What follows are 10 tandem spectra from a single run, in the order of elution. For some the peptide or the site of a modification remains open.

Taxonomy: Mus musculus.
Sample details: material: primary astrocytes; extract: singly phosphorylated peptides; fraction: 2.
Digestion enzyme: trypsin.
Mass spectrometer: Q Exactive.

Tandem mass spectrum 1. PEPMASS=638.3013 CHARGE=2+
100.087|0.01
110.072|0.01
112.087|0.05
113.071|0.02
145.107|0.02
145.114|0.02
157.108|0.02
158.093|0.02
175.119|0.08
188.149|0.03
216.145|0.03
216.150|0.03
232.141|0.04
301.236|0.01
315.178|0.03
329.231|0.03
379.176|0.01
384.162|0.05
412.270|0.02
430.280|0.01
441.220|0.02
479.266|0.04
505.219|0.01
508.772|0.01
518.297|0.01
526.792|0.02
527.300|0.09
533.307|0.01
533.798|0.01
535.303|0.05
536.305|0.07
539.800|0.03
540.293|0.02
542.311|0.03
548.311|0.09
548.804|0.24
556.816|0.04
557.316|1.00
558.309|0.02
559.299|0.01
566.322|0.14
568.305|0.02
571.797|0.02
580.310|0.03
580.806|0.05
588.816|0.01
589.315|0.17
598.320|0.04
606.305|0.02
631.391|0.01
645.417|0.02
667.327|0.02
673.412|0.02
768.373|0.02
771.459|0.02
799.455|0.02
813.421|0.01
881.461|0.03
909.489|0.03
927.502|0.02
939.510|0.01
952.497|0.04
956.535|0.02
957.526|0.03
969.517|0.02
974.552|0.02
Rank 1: (+144.10)-ALTSRGS(+79.97)M(+15.99)GR
How sure: 98%
Elemental formula: C44[13C]3H87N17[15N]O19PS; Cleavages seen: 7 of 9; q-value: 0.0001; Order not shown by the fragments: S4-R5, G6-S7
Ions assigned:
  112.09 imm. R-NH3
  157.11 y1-H2O
  158.09 y1-NH3
  175.12 y1
  188.15 a1
  216.15 b1
  232.14 y2
  301.24 a2
  315.18 y3-CH4SO
  329.23 b2
  379.18 y3
  412.27 b3-H2O
  430.28 b3
  505.22 y5-H3PO4
  589.32 p-H3PO4(2+)
  606.31 p-CH4SO(2+)
  645.42 a5
  673.41 b5
  799.46 b7-H3PO4

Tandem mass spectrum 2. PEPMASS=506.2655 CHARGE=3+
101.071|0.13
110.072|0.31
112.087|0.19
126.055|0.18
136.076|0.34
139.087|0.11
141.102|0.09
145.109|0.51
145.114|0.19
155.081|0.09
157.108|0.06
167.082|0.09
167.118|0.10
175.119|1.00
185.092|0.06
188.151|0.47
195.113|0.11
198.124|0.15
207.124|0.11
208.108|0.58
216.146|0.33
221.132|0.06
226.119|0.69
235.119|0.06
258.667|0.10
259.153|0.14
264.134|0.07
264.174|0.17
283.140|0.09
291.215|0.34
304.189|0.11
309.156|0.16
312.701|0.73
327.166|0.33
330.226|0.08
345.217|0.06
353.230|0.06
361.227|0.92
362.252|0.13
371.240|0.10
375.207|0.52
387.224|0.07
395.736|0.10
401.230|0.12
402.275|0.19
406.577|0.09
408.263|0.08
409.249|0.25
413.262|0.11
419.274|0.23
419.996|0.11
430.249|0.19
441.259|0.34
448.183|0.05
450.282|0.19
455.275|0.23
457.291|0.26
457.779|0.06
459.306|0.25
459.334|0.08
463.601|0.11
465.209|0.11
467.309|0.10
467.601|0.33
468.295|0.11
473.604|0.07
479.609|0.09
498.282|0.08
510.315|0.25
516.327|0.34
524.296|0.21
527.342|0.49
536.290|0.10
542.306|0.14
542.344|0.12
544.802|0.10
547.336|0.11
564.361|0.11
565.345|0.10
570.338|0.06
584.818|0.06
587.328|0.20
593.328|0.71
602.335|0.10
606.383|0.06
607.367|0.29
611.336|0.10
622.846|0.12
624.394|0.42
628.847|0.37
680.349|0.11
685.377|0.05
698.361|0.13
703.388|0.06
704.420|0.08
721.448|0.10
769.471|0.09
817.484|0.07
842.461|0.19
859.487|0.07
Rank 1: (+144.10)-APQTSS(+79.97)PPPVRR
How sure: 95%
Elemental formula: C59[13C]3H106N20[15N]O21P; Cleavages seen: 7 of 11; Order not shown by the fragments: P2-Q3, S5-S6, P9-R11
Ions assigned:
  101.07 imm. Q
  112.09 imm. R-NH3
  145.11 whole tag
  157.11 y1-H2O
  175.12 y1
  188.15 a1
  216.15 b1
  264.17 y4(2+)
  304.19 y5-NH3(2+)
  309.16 int(PQT-H2O)
  312.70 y5(2+)
  327.17 int(PQT)
  353.23 int(PVR)
  361.23 y6(2+)
  395.74 y7-H3PO4(2+)
  413.26 a3
  441.26 b3
  450.28 int(PPVR)
  473.60 p-H3PO4(3+)
  510.32 y4-NH3
  524.30 b4-H2O
  527.34 y4
  542.31 b4
  547.34 int(PPPVR)
  602.34 y11-H3PO4(2+)
  607.37 y5-NH3
  622.85 b11-H3PO4(2+)
  624.39 y5
  698.36 b6-H3PO4
  704.42 y6-NH3
  721.45 y6

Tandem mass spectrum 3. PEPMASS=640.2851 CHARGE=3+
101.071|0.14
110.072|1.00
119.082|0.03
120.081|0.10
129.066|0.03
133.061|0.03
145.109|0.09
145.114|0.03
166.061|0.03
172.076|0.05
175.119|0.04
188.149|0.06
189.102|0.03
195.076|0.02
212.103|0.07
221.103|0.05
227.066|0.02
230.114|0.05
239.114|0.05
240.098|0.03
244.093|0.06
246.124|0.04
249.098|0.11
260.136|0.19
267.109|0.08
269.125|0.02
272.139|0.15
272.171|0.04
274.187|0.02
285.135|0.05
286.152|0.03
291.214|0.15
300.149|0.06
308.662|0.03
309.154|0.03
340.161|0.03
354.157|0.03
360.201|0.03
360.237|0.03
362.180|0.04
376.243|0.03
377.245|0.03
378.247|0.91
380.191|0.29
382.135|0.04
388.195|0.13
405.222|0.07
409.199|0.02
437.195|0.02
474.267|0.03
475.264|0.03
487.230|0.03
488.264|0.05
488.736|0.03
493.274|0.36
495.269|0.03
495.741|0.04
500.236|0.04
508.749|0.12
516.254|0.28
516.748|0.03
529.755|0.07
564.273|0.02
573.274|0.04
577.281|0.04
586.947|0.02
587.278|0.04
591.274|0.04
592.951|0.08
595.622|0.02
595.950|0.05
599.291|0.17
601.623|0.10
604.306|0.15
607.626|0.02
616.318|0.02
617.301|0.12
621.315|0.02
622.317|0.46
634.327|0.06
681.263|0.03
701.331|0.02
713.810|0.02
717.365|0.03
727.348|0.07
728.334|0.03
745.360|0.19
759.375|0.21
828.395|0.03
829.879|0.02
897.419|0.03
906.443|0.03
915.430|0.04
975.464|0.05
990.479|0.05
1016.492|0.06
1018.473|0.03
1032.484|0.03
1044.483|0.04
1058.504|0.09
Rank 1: (+144.10)-DQQTQTS(+79.97)FHEDSK(+144.10)
How sure: 80%
Competing matches: (+144.10)-DQQTQT(+79.97)SFHEDSK(+144.10), 20%
Positional isomers that this scan does not fully resolve.
Ions assigned, assuming the first:
  101.07 imm. Q
  110.07 imm. H
  120.08 imm. F
  145.11 whole tag
  212.10 int(QT-H2O)
  230.11 int(QT)
  239.11 int(HE-CO)
  249.10 int(HE-H2O)
  260.14 b1
  267.11 int(HE)
  274.19 y1-NH3
  285.14 int(FH)
  291.21 y1
  360.20 a2
  360.24 y2-H2O
  378.25 y2
  380.19 y5(2+)
  382.14 int(HED)
  388.20 b2
  475.26 y3-H2O
  493.27 y3
  516.25 b3
  599.29 b4-H2O
  604.31 y4-H2O
  607.63 p-H3PO4(3+)
  617.30 b4
  622.32 y4
  717.37 a5
  727.35 b5-H2O
  728.33 b5-NH3
  745.36 b5
  759.38 y5
  828.40 b6-H2O
  906.44 y6
  915.43 b7-H3PO4
  975.46 y7-H3PO4

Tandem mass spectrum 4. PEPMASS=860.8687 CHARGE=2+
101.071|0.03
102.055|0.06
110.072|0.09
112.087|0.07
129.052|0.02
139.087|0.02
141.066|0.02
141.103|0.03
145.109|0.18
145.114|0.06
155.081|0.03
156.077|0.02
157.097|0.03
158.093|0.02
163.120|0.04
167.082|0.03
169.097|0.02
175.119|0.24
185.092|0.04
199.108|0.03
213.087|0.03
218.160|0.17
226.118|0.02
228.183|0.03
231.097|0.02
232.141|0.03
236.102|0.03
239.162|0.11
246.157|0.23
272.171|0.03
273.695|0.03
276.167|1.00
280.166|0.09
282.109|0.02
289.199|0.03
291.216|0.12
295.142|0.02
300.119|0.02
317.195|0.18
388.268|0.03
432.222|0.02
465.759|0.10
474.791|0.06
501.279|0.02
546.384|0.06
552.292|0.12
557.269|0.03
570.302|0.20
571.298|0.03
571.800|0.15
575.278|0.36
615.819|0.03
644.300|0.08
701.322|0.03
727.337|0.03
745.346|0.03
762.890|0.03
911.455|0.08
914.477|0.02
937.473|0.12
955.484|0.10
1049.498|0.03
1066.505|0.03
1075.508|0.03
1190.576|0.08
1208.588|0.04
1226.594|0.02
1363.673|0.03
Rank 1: (+144.10)-TAPSS(+79.97)PLTS(+79.97)PSDTR
How sure: 95%
Elemental formula: C62[13C]3H111N18[15N]O31P2; Cleavages seen: 6 of 13; Order not shown by the fragments: P3-S4, S5-S9, P10-D12
Ions assigned:
  112.09 imm. R-NH3
  141.10 int(AP-CO)
  145.11 whole tag
  157.10 int(PS-CO)
  158.09 y1-NH3
  167.08 int(PS-H2O)
  169.10 int(AP)
  175.12 y1
  185.09 int(PS)
  218.16 a1
  246.16 b1
  276.17 y2
  282.11 int(PSD-H2O)
  289.20 a2
  300.12 int(PSD)
  317.20 b2
  501.28 b4
  557.27 y5-H2O
  570.30 b5-H3PO4
  575.28 y5
  644.30 y6-H3PO4
  745.35 y7-H3PO4
  955.48 y9-H3PO4

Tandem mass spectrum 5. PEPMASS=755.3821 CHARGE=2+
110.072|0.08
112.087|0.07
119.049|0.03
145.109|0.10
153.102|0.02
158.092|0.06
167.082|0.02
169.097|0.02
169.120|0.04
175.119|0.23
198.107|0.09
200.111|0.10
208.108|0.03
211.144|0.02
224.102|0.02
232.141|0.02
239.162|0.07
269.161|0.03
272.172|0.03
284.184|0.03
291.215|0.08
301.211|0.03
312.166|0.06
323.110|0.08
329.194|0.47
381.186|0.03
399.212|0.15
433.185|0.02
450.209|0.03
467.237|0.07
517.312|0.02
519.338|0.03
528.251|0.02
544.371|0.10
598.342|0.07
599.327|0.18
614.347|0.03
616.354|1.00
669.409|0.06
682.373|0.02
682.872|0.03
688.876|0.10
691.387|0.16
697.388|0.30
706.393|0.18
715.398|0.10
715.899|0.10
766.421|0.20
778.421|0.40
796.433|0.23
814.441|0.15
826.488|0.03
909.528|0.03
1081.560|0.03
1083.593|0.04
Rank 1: (+144.10)-RISDPLTSS(+79.97)PGR
How sure: 80%
Competing matches: (+144.10)-RISDPLT(+79.97)SSPGR, 10%; (+144.10)-RISDPLTS(+79.97)SPGR, 5%
Positional isomers that this scan does not fully resolve.
Ions assigned, assuming the first:
  112.09 imm. R-NH3
  145.11 whole tag
  158.09 y1-NH3
  175.12 y1
  211.14 int(PL)
  232.14 y2
  301.21 b1
  312.17 y3-NH3
  329.19 y3
  598.34 b4-H2O
  599.33 b4-NH3
  616.35 b4
  706.39 p-H3PO4(2+)
  796.43 y8-H3PO4
  826.49 b6
  909.53 b7-H2O
  1083.59 b9-H3PO4

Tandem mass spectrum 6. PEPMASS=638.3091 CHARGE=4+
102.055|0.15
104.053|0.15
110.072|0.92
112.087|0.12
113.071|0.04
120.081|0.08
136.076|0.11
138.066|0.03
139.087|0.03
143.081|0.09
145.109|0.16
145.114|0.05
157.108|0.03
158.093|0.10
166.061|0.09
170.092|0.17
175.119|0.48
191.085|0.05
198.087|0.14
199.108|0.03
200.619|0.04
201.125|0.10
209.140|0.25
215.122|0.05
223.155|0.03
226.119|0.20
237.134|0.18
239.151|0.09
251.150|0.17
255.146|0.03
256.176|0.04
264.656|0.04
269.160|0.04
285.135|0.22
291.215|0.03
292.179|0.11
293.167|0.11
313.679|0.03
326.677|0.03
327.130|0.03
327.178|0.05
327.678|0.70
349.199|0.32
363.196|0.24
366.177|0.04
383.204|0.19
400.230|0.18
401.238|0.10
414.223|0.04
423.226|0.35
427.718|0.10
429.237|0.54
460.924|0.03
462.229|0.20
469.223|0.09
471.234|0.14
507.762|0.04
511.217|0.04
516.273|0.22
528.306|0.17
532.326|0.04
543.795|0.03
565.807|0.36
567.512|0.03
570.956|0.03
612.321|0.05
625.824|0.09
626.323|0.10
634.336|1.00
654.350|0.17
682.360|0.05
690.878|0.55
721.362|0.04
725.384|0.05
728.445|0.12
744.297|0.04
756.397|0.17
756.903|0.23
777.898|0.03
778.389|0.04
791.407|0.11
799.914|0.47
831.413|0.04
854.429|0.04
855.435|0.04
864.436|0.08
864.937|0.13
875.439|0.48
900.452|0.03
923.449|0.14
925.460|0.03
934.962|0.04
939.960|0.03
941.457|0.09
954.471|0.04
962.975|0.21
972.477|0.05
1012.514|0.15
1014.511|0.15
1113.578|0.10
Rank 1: (+144.10)-FHVGS(+79.97)AESMLHVRPGGYTPQR
How sure: 99%
Elemental formula: C106[13C]3H169N33[15N]O33PS; Cleavages seen: 16 of 20; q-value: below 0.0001; Order not shown by the fragments: S5-A6, G16-T18, P19-Q20
Ions assigned:
  102.06 imm. E
  104.05 imm. M
  110.07 imm. H
  112.09 imm. R-NH3
  120.08 imm. F
  136.08 imm. Y
  145.11 whole tag
  157.11 y1-H2O
  158.09 y1-NH3
  175.12 y1
  199.11 int(TP)
  200.62 y3(2+)
  209.14 int(HV-CO)
  215.12 b2(2+)
  223.16 int(LH-CO)
  226.12 int(PQ)
  237.13 int(HV)
  251.15 int(LH)
  256.18 int(VR)
  264.66 b3(2+)
  292.18 b1
  293.17 b4(2+)
  327.68 b5-H3PO4(2+)
  363.20 b6-H3PO4(2+)
  383.20 y3-NH3
  400.23 y3
  401.24 a2
  423.23 y11(3+)
  427.72 b7-H3PO4(2+)
  429.24 b2
  460.92 y12(3+)
  469.22 int(SMLH)
  471.23 b8-H3PO4(2+)
  507.76 y9-NH3(2+)
  511.22 b8-H2O(2+)
  516.27 y9(2+)
  528.31 b3
  565.81 y10(2+)
  625.82 y11-NH3(2+)
  626.32 y11-NH3(2+) iso1
  634.34 y11(2+)
  654.35 b5-H3PO4
  682.36 y12-NH3(2+)
  690.88 y12(2+)
  721.36 y6
  725.38 b6-H3PO4
  756.40 y13(2+)
  756.90 y13(2+) iso1
  778.39 y7
  791.41 y14-NH3(2+)
  799.91 y14(2+)
  854.43 b7-H3PO4
  855.44 y15-H2O(2+)
  864.44 y15(2+)
  864.94 y15(2+) iso1
  875.44 y8
  941.46 b8-H3PO4
  962.98 y18-H3PO4(2+)
  1012.51 y19-H3PO4(2+)
  1014.51 y9-NH3
  1113.58 y10-NH3

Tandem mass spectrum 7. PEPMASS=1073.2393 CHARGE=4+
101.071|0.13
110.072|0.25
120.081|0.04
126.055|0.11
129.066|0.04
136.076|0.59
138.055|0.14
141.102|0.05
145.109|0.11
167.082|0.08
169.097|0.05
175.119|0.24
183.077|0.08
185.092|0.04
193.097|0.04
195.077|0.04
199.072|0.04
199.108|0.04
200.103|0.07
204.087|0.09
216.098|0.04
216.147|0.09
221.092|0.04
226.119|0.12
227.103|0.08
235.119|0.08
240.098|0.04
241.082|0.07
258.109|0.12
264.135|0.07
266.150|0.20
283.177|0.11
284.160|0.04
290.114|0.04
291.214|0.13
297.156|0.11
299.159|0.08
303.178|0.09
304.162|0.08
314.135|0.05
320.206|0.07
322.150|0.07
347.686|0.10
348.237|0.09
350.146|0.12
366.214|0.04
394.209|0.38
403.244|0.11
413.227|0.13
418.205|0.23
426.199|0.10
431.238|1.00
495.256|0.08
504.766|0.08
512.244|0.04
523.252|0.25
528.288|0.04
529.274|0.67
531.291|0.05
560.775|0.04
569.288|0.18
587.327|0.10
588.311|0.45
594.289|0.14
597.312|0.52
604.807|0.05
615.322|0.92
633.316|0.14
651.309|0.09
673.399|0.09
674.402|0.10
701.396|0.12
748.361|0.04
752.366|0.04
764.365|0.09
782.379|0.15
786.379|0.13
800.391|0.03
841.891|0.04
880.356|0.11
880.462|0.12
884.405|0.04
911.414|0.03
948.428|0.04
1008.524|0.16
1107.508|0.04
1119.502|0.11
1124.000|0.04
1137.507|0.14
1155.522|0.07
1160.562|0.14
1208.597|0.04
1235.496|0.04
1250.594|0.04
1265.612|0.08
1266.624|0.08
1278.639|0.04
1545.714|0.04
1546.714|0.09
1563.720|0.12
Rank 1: (+144.10)-ASQPSPPAQEAGYSTLAQSYTPDHPSELPEEPSS(+79.97)PQER
How sure: 65%
Competing matches: (+144.10)-ASQPSPPAQEAGYSTLAQSYTPDHPSELPEEPS(+79.97)SPQER, 25%
Positional isomers that this scan does not fully resolve.
Ions assigned, assuming the first:
  101.07 imm. Q
  110.07 imm. H
  129.07 int(AG)
  136.08 imm. Y
  141.10 int(PA-CO)
  145.11 whole tag
  167.08 int(PS-H2O)
  169.10 int(PA)
  175.12 y1
  185.09 int(PS)
  193.10 int(GY-CO)
  199.11 int(TP)
  200.10 int(AQ)
  216.10 int(SQ)
  216.15 b1
  221.09 int(GY)
  226.12 int(QP)
  227.10 int(PE)
  235.12 int(HP)
  240.10 int(QE-H2O)
  258.11 int(QE)
  266.15 int(PPA)
  297.16 int(PAQ)
  303.18 b2
  304.16 y2
  314.14 int(TPD)
  322.15 int(HPS)
  350.15 int(PDH)
  394.21 int(PPAQ)
  403.24 a3
  413.23 b3-H2O
  426.20 int(PAQE)
  431.24 b3
  512.24 y4-NH3
  523.25 int(PPAQE)
  528.29 b4
  529.27 y4
  587.33 a5
  594.29 int(PPAQEA)
  597.31 b5-H2O
  615.32 b5
  782.38 y7-H3PO4
  880.36 y7
  880.46 b8
  911.41 y8-H3PO4
  1008.52 b9
  1208.60 b11
  1235.50 y10
  1250.59 y11-H3PO4
  1563.72 y14-H3PO4

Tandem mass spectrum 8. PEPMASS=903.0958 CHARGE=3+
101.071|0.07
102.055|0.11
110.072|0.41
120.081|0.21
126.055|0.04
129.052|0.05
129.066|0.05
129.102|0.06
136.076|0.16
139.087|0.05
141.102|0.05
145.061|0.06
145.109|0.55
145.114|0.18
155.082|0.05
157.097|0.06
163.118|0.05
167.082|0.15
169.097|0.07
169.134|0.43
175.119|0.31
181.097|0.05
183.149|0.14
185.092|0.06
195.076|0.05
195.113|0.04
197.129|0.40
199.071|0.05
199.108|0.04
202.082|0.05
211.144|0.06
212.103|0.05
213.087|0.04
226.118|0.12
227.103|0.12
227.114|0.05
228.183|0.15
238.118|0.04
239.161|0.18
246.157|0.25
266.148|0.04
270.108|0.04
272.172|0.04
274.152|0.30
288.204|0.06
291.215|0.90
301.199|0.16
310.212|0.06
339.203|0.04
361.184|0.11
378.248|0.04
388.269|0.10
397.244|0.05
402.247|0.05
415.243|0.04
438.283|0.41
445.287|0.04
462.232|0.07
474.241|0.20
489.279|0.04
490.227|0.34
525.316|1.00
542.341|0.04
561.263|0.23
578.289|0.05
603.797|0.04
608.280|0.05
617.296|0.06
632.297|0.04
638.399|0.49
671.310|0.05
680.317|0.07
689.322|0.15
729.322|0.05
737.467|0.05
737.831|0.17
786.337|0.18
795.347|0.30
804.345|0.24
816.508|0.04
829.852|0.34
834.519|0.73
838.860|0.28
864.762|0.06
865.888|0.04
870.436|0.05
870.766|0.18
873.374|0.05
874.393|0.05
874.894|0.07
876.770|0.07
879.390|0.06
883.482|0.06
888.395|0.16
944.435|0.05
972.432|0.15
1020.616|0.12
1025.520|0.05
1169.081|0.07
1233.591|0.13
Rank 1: (+144.10)-ESEAQDSVSRGS(+79.97)DDSVPVISFK(+144.10)
How sure: 70%
Competing matches: (+144.10)-ESEAQDS(+79.97)VSRGSDDSVPVISFK(+144.10), 25%
Positional isomers that this scan does not fully resolve.
Ions assigned, assuming the first:
  101.07 imm. Q
  102.06 imm. E
  120.08 imm. F
  145.11 whole tag
  169.13 int(VP-CO)
  197.13 int(VP)
  246.16 a1
  274.15 b1
  291.22 y1
  310.21 int(PVI)
  361.18 b2
  397.24 int(PVIS)
  438.28 y2
  462.23 a3
  490.23 b3
  525.32 y3
  561.26 b4
  617.30 b10(2+)
  638.40 y4
  671.31 b5-H2O
  680.32 b12-H3PO4(2+)
  689.32 b5
  737.47 y5
  737.83 b13-H3PO4(2+)
  786.34 b6-H2O
  795.35 b14-H3PO4(2+)
  804.35 b6
  816.51 y6-H2O
  834.52 y6
  838.86 b15-H3PO4(2+)
  870.44 p-H3PO4(3+)
  873.37 b7-H2O
  888.40 b16-H3PO4(2+)
  972.43 b8-H2O
  1020.62 y8
  1233.59 b10

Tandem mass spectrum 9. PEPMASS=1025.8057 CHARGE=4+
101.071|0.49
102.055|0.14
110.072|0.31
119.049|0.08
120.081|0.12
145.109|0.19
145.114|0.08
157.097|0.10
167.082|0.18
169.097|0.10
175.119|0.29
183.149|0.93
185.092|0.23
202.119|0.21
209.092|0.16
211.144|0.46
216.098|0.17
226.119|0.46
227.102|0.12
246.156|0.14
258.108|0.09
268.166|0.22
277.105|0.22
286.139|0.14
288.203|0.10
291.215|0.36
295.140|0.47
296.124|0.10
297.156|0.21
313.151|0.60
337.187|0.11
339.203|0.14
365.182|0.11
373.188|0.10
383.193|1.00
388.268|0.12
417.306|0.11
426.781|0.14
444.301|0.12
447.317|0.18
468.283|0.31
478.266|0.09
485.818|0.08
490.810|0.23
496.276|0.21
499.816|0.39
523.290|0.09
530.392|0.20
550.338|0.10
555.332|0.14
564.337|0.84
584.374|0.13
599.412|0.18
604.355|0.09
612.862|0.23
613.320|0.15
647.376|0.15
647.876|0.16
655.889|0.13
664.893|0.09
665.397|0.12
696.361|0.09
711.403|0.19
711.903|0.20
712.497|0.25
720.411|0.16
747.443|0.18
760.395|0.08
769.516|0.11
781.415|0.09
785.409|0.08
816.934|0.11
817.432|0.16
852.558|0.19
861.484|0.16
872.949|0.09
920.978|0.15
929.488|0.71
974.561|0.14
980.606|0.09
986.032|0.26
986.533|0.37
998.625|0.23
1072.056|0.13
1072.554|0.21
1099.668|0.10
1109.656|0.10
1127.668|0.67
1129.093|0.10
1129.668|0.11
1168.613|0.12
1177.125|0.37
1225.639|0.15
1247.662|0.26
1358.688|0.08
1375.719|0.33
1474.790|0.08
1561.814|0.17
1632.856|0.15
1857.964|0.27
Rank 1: (+144.10)-K(+144.10)IS(+79.97)LGTQEPSQPLPLGDLPQASVQGSELNYHRK(+144.10)
How sure: 80%
Competing matches: (+144.10)-K(+144.10)ISLGT(+79.97)QEPSQPLPLGDLPQASVQGSELNYHRK(+144.10), 10%
Positional isomers that this scan does not fully resolve.
Ions assigned, assuming the first:
  101.07 imm. Q
  102.06 imm. E
  110.07 imm. H
  145.11 whole tag
  157.10 int(PS-CO)
  167.08 int(PS-H2O)
  183.15 int(PL-CO)
  185.09 int(PS)
  209.09 int(EP-H2O)
  211.14 int(PL)
  216.10 int(SQ)
  226.12 int(QP)
  227.10 int(EP)
  258.11 int(QE)
  268.17 int(PLG)
  286.14 int(LGD)
  291.22 y1
  295.14 int(PSQ-H2O)
  297.16 int(PQA)
  313.15 int(PSQ)
  339.20 int(QPL)
  383.19 int(PLGD)
  417.31 b1
  447.32 y2
  496.28 int(PLGDL)
  499.82 b7-H3PO4(2+)
  523.29 int(PSQPL)
  530.39 b2
  564.34 b8-H3PO4(2+)
  584.37 y3
  599.41 b3-H3PO4
  612.86 b9-H3PO4(2+)
  613.32 b8(2+)
  696.36 b10-H2O(2+)
  712.50 b4-H3PO4
  720.41 b11-H3PO4(2+)
  747.44 y4
  760.40 b11-H2O(2+)
  769.52 b5-H3PO4
  781.42 y12(2+)
  816.93 y13(2+)
  817.43 y13(2+) iso1
  861.48 y5
  920.98 y15-NH3(2+)
  929.49 y15(2+)
  974.56 y6
  986.03 y16(2+)
  986.53 y16(2+) iso1
  998.63 b7-H3PO4
  1072.06 y18(2+)
  1072.55 y18(2+) iso1
  1127.67 b8-H3PO4
  1168.61 y20-NH3(2+)
  1177.13 y20(2+)
  1225.64 b8
  1247.66 y9
  1358.69 y10-NH3
  1375.72 y10
  1474.79 y11
  1561.81 y12
  1632.86 y13
  1857.96 y15

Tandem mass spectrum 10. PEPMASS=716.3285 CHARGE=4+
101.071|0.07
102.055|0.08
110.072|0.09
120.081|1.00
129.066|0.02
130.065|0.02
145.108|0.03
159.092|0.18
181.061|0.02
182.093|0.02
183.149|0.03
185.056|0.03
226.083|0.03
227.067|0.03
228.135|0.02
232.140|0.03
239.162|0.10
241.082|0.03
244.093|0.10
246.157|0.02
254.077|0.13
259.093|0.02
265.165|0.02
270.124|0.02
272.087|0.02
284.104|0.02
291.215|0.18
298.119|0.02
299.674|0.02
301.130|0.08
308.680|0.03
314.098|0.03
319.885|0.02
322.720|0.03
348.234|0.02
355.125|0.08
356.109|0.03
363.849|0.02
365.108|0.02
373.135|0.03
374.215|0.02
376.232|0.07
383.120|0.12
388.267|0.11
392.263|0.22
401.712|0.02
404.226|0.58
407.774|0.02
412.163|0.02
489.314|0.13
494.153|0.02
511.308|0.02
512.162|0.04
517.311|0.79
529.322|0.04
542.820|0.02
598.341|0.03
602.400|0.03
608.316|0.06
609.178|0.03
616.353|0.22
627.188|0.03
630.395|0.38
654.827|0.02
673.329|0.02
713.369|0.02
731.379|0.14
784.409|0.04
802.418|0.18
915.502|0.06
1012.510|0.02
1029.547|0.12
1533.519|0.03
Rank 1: (+144.10)-TSALLFS(+79.97)SDEEDQWNIADSHTK(+144.10)
How sure: 45%
Competing matches: (+144.10)-TSALLFSS(+79.97)DEEDQWNIADSHTK(+144.10), 40%
Positional isomers that this scan does not fully resolve.
Ions assigned, assuming the first:
  101.07 imm. Q
  102.06 imm. E
  110.07 imm. H
  120.08 imm. F
  145.11 whole tag
  159.09 imm. W
  228.14 int(NI)
  241.08 int(EE-H2O)
  244.09 int(DQ)
  246.16 b1
  259.09 int(EE)
  265.17 y3(2+)
  291.22 y1
  299.67 y4-H2O(2+)
  301.13 int(WN)
  308.68 y4(2+)
  355.13 int(EDQ-H2O)
  373.14 int(EDQ)
  376.23 a3
  392.26 y2
  401.71 y6(2+)
  404.23 b3
  489.31 a4
  511.31 y3-H2O
  517.31 b4
  529.32 y3
  598.34 y4-H2O
  602.40 a5
  608.32 y9(2+)
  616.35 y4
  630.40 b5
  713.37 y5-H2O
  731.38 y5
  784.41 y6-H2O
  802.42 y6
  915.50 y7
  1012.51 y8-NH3
  1029.55 y8